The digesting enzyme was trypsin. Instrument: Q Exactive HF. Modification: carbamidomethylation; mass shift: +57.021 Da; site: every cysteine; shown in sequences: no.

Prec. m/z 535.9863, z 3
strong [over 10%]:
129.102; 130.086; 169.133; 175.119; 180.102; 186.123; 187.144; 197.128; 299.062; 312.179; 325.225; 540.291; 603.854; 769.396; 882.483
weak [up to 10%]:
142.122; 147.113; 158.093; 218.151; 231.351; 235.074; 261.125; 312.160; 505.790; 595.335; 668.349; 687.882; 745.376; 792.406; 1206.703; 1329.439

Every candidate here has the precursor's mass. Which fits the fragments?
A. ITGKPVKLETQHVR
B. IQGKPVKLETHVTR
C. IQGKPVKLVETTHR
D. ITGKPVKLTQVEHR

D

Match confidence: 0.99
Peak annotations: y6 = 769.396, y1 = 175.119, y2 = 312.179, a2 = 187.144, y4 = 540.291, y7 = 882.483, y10^2 = 603.854, b2-H2O = 197.128, int KPV = 325.225, y8^2 = 505.790, y10 = 1206.703, y5 = 668.349, y1-NH3 = 158.093, y10-NH3^2 = 595.335